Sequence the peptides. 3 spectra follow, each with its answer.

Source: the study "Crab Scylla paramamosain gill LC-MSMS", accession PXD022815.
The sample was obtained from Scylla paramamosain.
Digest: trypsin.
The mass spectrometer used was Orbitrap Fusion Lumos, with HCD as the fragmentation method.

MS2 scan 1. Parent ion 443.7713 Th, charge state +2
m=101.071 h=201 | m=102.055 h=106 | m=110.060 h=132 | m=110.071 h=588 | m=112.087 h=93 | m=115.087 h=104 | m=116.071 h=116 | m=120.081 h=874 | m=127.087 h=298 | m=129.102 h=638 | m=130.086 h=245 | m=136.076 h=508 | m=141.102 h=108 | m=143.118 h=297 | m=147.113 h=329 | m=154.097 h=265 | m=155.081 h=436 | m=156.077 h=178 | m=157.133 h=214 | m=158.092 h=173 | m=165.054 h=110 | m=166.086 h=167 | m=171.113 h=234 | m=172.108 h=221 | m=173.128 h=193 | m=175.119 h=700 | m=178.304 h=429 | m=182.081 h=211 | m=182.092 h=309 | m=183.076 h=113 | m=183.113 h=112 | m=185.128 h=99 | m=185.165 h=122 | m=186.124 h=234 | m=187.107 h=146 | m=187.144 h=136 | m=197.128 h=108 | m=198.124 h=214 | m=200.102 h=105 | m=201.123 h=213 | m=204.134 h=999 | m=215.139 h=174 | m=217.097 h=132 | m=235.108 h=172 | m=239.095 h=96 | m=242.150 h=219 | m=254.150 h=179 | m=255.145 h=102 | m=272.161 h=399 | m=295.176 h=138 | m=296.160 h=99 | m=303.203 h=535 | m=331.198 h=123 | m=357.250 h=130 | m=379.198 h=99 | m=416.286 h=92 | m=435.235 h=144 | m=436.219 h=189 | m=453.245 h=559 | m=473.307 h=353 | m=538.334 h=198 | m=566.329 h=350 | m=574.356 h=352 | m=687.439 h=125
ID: QALTGLVGK
Confidence: 99%
Close rivals: -
Matched intensity: 42%
Peak assignments: 147.113 = y1; 204.134 = y2; 303.203 = y3; 416.286 = y4; 473.307 = y5; 574.356 = y6; 687.439 = y7; 200.102 = b2; 129.102 = y1-H2O; 130.086 = y1-NH3; 186.124 = y2-H2O; 187.107 = y2-NH3; 182.092 = b2-H2O; 183.076 = b2-NH3; 295.176 = b3-H2O; 296.160 = b3-NH3; 453.245 = b5-H2O; 566.329 = b6-H2O; 101.071 = a1; 172.108 = a2; 254.150 = internal-LTG-H2O; 272.161 = internal-LTG

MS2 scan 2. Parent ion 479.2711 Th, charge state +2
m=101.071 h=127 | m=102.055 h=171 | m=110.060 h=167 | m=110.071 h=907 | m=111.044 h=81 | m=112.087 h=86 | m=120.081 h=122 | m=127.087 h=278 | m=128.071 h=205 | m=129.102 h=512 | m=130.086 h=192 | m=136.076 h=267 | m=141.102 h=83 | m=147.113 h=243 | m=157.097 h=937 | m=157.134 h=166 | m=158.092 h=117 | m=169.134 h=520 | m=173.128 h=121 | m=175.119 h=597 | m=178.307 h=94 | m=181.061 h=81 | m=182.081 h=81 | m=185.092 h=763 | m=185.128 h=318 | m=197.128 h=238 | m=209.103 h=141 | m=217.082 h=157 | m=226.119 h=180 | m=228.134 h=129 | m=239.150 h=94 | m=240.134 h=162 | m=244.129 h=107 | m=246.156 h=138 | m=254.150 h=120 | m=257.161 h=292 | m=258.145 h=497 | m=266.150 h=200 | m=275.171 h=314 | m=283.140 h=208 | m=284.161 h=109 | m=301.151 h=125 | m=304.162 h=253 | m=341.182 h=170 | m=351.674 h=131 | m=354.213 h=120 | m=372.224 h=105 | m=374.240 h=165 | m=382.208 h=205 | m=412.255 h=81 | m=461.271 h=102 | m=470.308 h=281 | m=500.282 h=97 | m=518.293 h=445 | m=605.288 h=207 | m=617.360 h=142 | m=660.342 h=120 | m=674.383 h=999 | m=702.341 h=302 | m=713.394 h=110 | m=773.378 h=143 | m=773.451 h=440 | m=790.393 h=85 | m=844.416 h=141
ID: SPVGVGSVQK
Confidence: 99%
Close rivals: -
Matched intensity: 48%
Peak assignments: 147.113 = y1; 275.171 = y2; 374.240 = y3; 461.271 = y4; 518.293 = y5; 617.360 = y6; 674.383 = y7; 773.451 = y8; 185.092 = b2; 284.161 = b3; 341.182 = b4; 129.102 = y1-H2O; 130.086 = y1-NH3; 257.161 = y2-H2O; 258.145 = y2-NH3; 500.282 = y5-H2O; 266.150 = b3-H2O; 157.097 = a2; 226.119 = internal-VGS-H2O; 244.129 = internal-VGS; 254.150 = internal-PVG; 301.151 = internal-GVGS; 101.071 = imm(Q)

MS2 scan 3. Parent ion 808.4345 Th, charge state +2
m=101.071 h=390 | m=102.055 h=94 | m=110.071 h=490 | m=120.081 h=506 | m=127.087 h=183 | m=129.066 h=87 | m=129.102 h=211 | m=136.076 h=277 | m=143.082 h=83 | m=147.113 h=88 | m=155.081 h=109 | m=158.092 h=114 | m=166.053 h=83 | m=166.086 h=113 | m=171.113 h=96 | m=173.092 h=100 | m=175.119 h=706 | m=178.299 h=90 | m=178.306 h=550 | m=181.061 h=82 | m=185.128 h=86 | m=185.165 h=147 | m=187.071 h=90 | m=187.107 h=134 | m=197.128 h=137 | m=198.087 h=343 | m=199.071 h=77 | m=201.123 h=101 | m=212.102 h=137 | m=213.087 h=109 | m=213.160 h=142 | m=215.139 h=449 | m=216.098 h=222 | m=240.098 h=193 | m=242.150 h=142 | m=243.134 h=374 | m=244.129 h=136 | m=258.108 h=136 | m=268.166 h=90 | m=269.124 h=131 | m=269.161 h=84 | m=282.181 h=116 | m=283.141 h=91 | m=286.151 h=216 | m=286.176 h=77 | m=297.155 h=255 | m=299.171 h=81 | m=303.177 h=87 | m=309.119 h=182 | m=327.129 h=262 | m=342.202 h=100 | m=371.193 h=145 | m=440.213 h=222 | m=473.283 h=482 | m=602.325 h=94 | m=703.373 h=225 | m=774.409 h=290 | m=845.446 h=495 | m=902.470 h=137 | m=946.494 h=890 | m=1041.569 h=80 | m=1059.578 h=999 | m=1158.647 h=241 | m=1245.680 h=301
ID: LEQSVITAATEGLQR
Confidence: 99%
Close rivals: -
Matched intensity: 66%
Peak assignments: 175.119 = y1; 303.177 = y2; 473.283 = y4; 602.325 = y5; 703.373 = y6; 774.409 = y7; 845.446 = y8; 946.494 = y9; 1059.578 = y10; 1158.647 = y11; 1245.680 = y12; 243.134 = b2; 371.193 = b3; 158.092 = y1-NH3; 286.151 = y2-NH3; 1041.569 = y10-H2O; 440.213 = b4-H2O; 215.139 = a2; 143.082 = internal-AA; 155.081 = internal-TA-H2O; 171.113 = internal-GL; 173.092 = internal-TA; 185.165 = internal-VI-CO; 187.071 = internal-EG; 187.107 = internal-SV; 198.087 = internal-QS-H2O; 213.160 = internal-VI; 216.098 = internal-QS; 240.098 = internal-EQ-H2O; 242.150 = internal-LQ; 244.129 = internal-TAA; 258.108 = internal-EQ; 268.166 = internal-ITA-H2O; 286.176 = internal-ITA; 299.171 = internal-GLQ; 101.071 = imm(Q); 102.055 = imm(E)